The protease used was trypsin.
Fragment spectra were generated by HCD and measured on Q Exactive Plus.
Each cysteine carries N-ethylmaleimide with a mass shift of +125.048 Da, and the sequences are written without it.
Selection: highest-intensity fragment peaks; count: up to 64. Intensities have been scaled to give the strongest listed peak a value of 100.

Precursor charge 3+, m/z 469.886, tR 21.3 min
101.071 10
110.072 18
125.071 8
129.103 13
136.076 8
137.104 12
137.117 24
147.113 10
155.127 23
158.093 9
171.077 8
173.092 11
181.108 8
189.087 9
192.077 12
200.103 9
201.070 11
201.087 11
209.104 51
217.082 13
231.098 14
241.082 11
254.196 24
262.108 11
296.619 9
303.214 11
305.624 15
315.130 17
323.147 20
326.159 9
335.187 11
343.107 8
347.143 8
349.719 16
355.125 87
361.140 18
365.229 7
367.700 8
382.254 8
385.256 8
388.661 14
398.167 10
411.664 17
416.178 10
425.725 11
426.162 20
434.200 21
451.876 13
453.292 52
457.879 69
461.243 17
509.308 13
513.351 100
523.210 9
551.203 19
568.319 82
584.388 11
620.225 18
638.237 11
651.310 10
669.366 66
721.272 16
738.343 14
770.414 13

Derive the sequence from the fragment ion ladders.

Precursor m/z 469.886 at 3+ works out to 1406.636 Da neutral mass.

The y ladder begins at 19.018 (water plus a proton) and is read from the C-terminus:
y1 155.127: +136.109 = K(+8.01)
y2 254.196: +99.069 = V
y3 382.254: +128.058 = Q
y4 453.292: +71.038 = A
y5 568.319: +115.027 = D
y6 669.366: +101.047 = T
y7 770.414: +101.048 = T
MH+ exceeds the last y ion by 637.23, corresponding to a gap, left open

Here is the b series, read from the N-terminus and starting from a proton (1.007):
b2 209.104: +208.097 = a mass that would fit A + H
b3 323.147: +114.043 = N
b4 551.203: +228.056 = C(+125.05)
b5 638.237: +87.034 = S

So far the sequence reads [gap 208.097]NCSTTDAQVK[Label:13C(6)15N(2)], with masses in place of the unread parts.

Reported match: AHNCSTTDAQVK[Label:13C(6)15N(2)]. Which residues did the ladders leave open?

- AH: calculated 208.096, observed 208.097
The peptide's calculated mass is 1406.634 Da.

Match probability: 0.99
Identified fragments: 155.127 = y1 | 254.196 = y2 | 382.254 = y3 | 453.292 = y4 | 568.319 = y5 | 669.366 = y6 | 335.187 = y6^2+ | 770.414 = y7 | 209.104 = b2 | 323.147 = b3 | 551.203 = b4 | 638.237 = b5 | 137.117 = y1-H2O | 365.229 = y3-NH3 | 620.225 = b5-H2O | 721.272 = b6-H2O | 361.140 = b6-H2O^2+ | 411.664 = b7-H2O^2+ | 181.108 = a2 | 523.210 = a4 | 315.130 = int DAQ | 416.178 = int TDAQ | 101.071 = immonium Q | 110.072 = immonium H